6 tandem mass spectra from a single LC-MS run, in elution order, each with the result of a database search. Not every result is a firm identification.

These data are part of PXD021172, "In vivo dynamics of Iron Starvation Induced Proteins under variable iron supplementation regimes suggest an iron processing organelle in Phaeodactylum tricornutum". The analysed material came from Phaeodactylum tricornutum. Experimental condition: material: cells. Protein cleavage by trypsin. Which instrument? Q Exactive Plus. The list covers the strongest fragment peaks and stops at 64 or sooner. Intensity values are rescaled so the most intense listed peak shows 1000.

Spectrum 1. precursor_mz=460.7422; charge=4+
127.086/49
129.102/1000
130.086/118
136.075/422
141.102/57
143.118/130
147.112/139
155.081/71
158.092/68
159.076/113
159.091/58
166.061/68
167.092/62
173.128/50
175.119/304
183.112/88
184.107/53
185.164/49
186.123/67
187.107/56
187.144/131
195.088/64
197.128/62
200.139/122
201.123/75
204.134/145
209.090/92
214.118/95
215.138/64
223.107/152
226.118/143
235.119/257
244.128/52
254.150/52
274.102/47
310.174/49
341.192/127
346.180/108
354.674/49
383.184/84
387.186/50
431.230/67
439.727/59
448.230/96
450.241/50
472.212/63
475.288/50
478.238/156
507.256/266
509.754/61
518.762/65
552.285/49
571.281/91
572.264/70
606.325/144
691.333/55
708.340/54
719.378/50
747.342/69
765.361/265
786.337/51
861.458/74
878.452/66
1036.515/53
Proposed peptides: none found

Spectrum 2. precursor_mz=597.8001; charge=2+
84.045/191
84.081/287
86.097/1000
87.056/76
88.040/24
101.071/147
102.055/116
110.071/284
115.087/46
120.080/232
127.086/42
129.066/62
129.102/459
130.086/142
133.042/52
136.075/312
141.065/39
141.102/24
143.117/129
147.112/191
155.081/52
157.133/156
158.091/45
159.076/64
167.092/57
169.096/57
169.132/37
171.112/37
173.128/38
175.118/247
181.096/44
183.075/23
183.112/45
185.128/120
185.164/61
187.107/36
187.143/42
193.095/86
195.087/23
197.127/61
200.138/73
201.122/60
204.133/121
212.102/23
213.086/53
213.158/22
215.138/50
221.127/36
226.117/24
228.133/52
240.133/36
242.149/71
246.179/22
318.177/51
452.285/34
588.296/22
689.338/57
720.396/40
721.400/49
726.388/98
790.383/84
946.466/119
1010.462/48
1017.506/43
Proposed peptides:
1. IAGYTTHLM(diox)R, 70%
Annotated peaks: 175.118 (y1) | 588.296 (y4) | 689.338 (y5) | 790.383 (y6) | 1010.462 (y8) | 185.128 (b2) | 242.149 (b3) | 158.091 (y1-NH3) | 157.133 (a2) | 86.097 (immonium L/I) | 110.071 (immonium H) | 136.075 (immonium Y)

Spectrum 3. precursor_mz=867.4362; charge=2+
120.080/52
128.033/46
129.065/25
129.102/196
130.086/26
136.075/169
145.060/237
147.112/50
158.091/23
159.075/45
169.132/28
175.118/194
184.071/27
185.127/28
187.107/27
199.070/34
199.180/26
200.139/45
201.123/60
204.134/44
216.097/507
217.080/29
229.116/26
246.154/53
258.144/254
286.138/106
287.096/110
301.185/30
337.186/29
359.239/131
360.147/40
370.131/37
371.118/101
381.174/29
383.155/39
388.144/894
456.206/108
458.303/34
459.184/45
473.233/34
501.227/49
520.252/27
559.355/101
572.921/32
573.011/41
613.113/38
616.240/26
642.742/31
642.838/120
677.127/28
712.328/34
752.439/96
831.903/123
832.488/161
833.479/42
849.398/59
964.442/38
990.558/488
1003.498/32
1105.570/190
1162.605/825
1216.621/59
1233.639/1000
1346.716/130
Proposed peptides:
1. TND(cam)IAGDGTTTATVLAR, 65%
2. (cam)-TNDIAGDGTTTATVLAR, 5%
The peaks do not settle the modification site.
Annotated peaks for the leading candidate: 175.118 (y1) | 246.154 (y2) | 359.239 (y3) | 458.303 (y4) | 559.355 (y5) | 832.488 (y8) | 990.558 (y10) | 1105.570 (y11) | 1162.605 (y12) | 1233.639 (y13) | 1346.716 (y14) | 216.097 (b2) | 388.144 (b3) | 501.227 (b4) | 158.091 (y1-NH3) | 1216.621 (y13-NH3) | 199.070 (b2-NH3) | 370.131 (b3-H2O) | 371.118 (b3-NH3) | 360.147 (a3) | 473.233 (a4) | 129.065 (internal AG) | 159.075 (internal GT) | 185.127 (internal IA) | 201.123 (internal TV) | 258.144 (internal D(cam)I-CO) | 286.138 (internal D(cam)I) | 287.096 (internal ND(cam))

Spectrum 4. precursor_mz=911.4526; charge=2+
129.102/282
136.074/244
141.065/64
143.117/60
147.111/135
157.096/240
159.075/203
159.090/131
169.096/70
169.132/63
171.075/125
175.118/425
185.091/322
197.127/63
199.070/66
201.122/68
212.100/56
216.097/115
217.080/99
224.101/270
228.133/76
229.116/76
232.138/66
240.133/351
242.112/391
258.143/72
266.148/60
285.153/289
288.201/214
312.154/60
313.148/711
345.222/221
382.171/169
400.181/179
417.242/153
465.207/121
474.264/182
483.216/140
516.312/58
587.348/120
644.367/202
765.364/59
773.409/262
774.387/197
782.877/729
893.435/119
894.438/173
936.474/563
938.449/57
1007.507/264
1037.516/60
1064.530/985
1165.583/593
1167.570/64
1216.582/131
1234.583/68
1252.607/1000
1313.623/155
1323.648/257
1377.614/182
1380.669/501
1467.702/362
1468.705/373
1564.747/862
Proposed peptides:
1. ASVPSGASTGAYE(cam)AVELR, 60%
2. ASVPSGASTGAYEAVE(cam)LR, 15%
The peaks do not settle the modification site.
Annotated peaks for the leading candidate: 175.118 (y1) | 288.201 (y2) | 417.242 (y3) | 516.312 (y4) | 587.348 (y5) | 773.409 (y6) | 936.474 (y7) | 1007.507 (y8) | 1064.530 (y9) | 1165.583 (y10) | 1252.607 (y11) | 1323.648 (y12) | 1380.669 (y13) | 1467.702 (y14) | 1564.747 (y15) | 782.877 (y15++) | 159.075 (b2) | 258.143 (b3) | 141.065 (b2-H2O) | 240.133 (b3-H2O) | 157.096 (internal PS-CO) | 169.132 (internal VP-CO) | 185.091 (internal PS) | 197.127 (internal VP) | 201.122 (internal VE-CO) | 216.097 (internal SGA) | 224.101 (internal PSG-H2O) | 229.116 (internal VE) | 242.112 (internal PSG) | 313.148 (internal PSGA) | 400.181 (internal PSGAS) | 136.074 (immonium Y) | 1468.705 (y14 13C)

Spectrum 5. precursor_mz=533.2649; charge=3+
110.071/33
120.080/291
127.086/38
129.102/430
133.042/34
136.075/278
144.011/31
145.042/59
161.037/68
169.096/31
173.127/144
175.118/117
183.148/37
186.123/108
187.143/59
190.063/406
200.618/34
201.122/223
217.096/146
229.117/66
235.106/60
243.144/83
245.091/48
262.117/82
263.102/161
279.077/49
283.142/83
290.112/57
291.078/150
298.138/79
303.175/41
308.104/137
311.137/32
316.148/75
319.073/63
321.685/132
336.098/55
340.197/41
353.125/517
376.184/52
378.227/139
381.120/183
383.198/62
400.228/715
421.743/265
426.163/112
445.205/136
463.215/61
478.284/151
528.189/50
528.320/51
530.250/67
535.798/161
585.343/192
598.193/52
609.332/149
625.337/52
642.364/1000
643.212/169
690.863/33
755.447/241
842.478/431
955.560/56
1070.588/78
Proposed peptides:
1. (cam)-C(cam)YFDISIGGKPAGR, 70%
Annotated peaks: 175.118 (y1) | 303.175 (y3) | 400.228 (y4) | 200.618 (y4++) | 528.320 (y5) | 585.343 (y6) | 642.364 (y7) | 321.685 (y7++) | 755.447 (y8) | 378.227 (y8++) | 842.478 (y9) | 421.743 (y9++) | 955.560 (y10) | 478.284 (y10++) | 1070.588 (y11) | 535.798 (y11++) | 609.332 (y12++) | 690.863 (y13++) | 381.120 (b2) | 528.189 (b3) | 643.212 (b4) | 383.198 (y4-NH3) | 625.337 (y7-NH3) | 190.063 (a1) | 353.125 (a2) | 169.096 (internal PA) | 173.127 (internal IS-CO) | 186.123 (internal GK) | 201.122 (internal IS) | 229.117 (internal DI) | 235.106 (internal FD-CO) | 243.144 (internal GGK) | 263.102 (internal FD) | 283.142 (internal YF-CO) | 298.138 (internal DIS-H2O) | 311.137 (internal YF) | 316.148 (internal DIS) | 340.197 (internal GGKP) | 376.184 (internal FDI) | 426.163 (internal YFD) | 463.215 (internal FDIS) | 120.080 (immonium F) | 133.042 (immonium C(cam)) | 136.075 (immonium Y)

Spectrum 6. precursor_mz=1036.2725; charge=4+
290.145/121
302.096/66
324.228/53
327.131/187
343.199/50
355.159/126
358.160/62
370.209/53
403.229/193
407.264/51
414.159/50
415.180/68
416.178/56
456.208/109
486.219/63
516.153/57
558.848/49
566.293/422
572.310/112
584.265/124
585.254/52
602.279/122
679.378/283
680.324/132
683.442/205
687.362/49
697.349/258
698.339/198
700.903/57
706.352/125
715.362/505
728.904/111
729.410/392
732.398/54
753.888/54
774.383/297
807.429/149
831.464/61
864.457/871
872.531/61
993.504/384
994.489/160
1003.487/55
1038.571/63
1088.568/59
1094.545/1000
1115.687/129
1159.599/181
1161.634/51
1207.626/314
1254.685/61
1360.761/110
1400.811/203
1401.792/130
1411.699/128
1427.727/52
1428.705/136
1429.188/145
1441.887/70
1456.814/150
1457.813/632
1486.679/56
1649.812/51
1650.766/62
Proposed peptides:
1. N(deam)GSITQLPILTM(ox)PNDDITHPIPDLTGYITEGQIYLDR, 80%
Annotated peaks: 290.145 (y2) | 403.229 (y3) | 566.293 (y4) | 679.378 (y5) | 807.429 (y6) | 864.457 (y7) | 993.504 (y8) | 1094.545 (y9) | 1207.626 (y10) | 1427.727 (y12) | 1428.705 (y25++) | 602.279 (b6) | 715.362 (b7) | 1038.571 (b10) | 355.159 (b4-H2O) | 456.208 (b5-H2O) | 584.265 (b6-H2O) | 585.254 (b6-NH3) | 697.349 (b7-H2O) | 698.339 (b7-NH3) | 687.362 (a7) | 324.228 (internal LPI) | 327.131 (internal PND) | 343.199 (internal ITQ) | 416.178 (internal TEGQ) | 572.310 (internal PILTM(ox))